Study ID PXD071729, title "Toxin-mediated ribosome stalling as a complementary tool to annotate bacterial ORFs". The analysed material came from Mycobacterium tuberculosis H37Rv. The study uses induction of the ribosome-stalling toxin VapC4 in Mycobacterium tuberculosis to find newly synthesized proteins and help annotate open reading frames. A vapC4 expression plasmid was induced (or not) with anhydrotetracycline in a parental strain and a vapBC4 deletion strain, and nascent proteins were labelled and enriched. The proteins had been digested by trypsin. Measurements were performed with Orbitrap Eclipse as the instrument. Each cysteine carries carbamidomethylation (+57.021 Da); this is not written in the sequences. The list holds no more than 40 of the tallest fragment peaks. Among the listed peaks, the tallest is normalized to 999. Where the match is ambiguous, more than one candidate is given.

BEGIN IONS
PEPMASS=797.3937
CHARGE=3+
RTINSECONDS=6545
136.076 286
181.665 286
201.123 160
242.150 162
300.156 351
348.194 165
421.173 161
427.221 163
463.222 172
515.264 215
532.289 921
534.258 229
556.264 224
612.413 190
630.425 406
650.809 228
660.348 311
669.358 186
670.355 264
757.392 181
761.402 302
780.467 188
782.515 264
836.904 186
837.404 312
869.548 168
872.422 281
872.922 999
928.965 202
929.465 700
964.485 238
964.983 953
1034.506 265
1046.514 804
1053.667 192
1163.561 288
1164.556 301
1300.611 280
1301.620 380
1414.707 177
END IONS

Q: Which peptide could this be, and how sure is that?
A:
  ADIYALACVLHECLTGAPPYR (prob. 99%)

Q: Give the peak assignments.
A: 136.076 -> imm. Y | 300.156 -> b3 | 348.194 -> internal IYA | 463.222 -> b4 | 515.264 -> y4-NH3 | 532.289 -> y4 | 534.258 -> b5 | 650.809 -> y11++ | 660.348 -> y6 | 761.402 -> y7 | 836.904 -> y14++ | 837.404 -> y14++ isotope | 872.422 -> y15++ | 928.965 -> y16++ | 964.485 -> y17++ | 1034.506 -> y9 | 1163.561 -> y10 | 1164.556 -> y10 isotope | 1300.611 -> y11 | 1301.620 -> y11 isotope

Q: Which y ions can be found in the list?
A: y4, y6, y7, y9, y10, y11, y14, y15, y16 and y17.

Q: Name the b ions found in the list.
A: b3, b4 and b5.